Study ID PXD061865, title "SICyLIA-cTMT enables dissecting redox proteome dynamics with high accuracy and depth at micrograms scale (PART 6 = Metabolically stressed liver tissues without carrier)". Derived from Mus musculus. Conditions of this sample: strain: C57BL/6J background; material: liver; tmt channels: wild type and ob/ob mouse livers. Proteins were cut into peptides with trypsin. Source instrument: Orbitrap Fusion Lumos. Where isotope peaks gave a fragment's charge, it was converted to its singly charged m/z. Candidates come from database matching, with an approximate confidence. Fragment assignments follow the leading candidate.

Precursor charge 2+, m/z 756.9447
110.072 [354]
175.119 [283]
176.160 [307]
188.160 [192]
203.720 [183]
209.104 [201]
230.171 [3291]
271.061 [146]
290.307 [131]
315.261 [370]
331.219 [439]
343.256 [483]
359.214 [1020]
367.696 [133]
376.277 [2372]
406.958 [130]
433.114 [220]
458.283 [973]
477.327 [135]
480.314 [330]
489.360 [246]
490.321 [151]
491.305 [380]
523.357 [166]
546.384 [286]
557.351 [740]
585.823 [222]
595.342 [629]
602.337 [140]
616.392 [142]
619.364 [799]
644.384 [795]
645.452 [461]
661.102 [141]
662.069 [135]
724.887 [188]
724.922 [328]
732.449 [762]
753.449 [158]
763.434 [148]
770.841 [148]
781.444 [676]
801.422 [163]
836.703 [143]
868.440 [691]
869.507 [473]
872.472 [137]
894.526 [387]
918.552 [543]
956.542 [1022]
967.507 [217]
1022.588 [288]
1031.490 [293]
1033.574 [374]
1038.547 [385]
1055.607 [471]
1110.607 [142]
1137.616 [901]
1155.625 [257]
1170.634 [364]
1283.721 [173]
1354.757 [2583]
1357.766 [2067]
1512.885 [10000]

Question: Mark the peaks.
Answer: y1 at 376.277 | y3 at 546.384 | y4 at 645.452 | y7 at 918.552 | y8 at 1033.574 | y9 at 1170.634 | y9++ at 585.823 | b1 at 343.256 | b2 at 480.314 | b3 at 595.342 | b6 at 868.440 | b7 at 967.507 | b8 at 1038.547 | b9 at 1137.616 | a1 at 315.261 | prec at 1512.885 | H immonium at 110.072 | whole tag at 230.171

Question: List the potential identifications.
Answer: [TMT6plex]-LHDGTDVAVK[TMT6plex]
Chance of being right: 0.99
Could also be: none in contention

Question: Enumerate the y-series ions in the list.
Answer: y1, y3, y4, y7, y8 and y9.

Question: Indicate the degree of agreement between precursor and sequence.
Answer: The theoretical value, m/z 756.9429, yields a relative error of +2.3 ppm.